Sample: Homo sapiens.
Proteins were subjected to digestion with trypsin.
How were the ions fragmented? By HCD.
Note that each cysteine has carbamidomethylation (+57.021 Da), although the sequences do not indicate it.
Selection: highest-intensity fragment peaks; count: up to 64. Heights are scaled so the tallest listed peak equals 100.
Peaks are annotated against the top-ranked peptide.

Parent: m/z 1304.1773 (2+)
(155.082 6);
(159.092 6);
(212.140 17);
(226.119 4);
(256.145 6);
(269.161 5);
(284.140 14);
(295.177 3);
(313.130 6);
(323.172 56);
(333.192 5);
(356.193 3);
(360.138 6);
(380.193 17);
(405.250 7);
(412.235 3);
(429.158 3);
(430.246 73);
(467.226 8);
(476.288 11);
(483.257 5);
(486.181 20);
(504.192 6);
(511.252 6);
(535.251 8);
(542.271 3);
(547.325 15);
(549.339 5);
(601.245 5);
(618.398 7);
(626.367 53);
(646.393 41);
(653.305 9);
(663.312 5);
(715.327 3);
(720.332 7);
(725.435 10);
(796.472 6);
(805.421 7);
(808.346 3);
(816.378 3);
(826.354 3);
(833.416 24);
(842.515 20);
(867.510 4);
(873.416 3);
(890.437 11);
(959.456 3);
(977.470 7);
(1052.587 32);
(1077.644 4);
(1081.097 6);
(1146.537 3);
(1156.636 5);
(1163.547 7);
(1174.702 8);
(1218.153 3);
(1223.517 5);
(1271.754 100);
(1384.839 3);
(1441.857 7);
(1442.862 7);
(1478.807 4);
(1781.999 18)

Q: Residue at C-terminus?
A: It is lysine (K).

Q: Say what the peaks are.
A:
y2+ +WK 333.192
y3+ +P 430.246
y5+ +PV 626.367
y6+ +V 725.435
y7+ +A 796.472
y8+ +A 867.510
y10+ +PL 1077.644
y11+ +P 1174.702
y12+ +P 1271.754
y13+ +L 1384.839
y14+ +G 1441.857
y17+ +PDQ 1781.999
y20++ +PPQ 1052.587
y21++ +G 1081.097
b2+ +(ac)-MW 360.138
b4+ +SG 504.192
b5+ +P 601.245
b7+ +PQ 826.354
b11+ 1223.517
y3-H2O+ 412.235
b3-H2O+ 429.158
b4-H2O+ 486.181
b7-H2O+ 808.346
int. GP 155.082
int. PQ 226.119
int. PW-CO 256.145
int. PW 284.140
int. PPQ 323.172
int. GPPQ 380.193
int. LPPP 405.250
int. PPPLA 476.288
int. PDQGL 511.252
int. PPQPD 535.251
int. PPPLAA 547.325
int. PPLAAV 549.339
int. PPQPDQ 663.312
imm(W) 159.092
y14+ 13C 1442.862

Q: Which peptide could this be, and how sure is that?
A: (ac)-MWSGPPQPDQGLPPPLAAVPVPWK
Confidence in the match: 0.99

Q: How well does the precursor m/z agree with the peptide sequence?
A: m/z calculated: 1304.1751. Resulting error: +1.7 ppm.

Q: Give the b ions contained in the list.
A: b2, b4, b5, b7 and b11.

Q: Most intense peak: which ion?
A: m/z 1271.754 corresponds to y12+, i.e. the last 12 residues (PPPLAAVPVPWK), charge 1+.